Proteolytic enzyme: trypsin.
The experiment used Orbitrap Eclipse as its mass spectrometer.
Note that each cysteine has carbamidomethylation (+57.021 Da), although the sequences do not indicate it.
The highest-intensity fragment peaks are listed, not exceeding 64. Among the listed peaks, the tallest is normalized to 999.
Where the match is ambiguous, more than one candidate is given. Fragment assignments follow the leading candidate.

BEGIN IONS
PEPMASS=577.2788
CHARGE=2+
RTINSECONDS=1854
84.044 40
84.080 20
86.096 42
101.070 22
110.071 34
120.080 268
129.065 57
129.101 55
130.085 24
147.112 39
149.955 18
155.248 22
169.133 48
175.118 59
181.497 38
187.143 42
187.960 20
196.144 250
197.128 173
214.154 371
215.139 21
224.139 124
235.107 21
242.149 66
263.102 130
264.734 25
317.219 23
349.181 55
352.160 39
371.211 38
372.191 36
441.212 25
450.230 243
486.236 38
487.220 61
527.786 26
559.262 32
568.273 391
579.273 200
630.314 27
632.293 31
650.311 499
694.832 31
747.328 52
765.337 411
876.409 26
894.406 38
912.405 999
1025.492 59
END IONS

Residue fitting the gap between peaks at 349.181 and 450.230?
The observed gap, 101.049, agrees with the residue mass of threonine (T), 101.048.

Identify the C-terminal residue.
R, arginine.

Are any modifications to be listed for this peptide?
Nope.

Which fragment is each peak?
175.118: y1 | 349.181: y3 | 450.230: y4 | 579.273: y5 | 650.311: y6 | 765.337: y7 | 912.405: y8 | 1025.492: y9 | 242.149: b2 | 747.328: y7-H2O | 224.139: b2-H2O | 371.211: b3-H2O | 372.191: b3-NH3 | 486.236: b4-H2O | 487.220: b4-NH3 | 101.070: a1 | 214.154: a2 | 568.273: prec-H2O 2+ | 235.107: internal-FD-CO | 263.102: internal-FD | 84.044: immonium E-H2O | 86.096: immonium L/I | 120.080: immonium F

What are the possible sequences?
QIFDAETSSR (0.99)

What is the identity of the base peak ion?
The m/z 912.405 peak is y8, meaning the last 8 residues (FDAETSSR), charge 1+.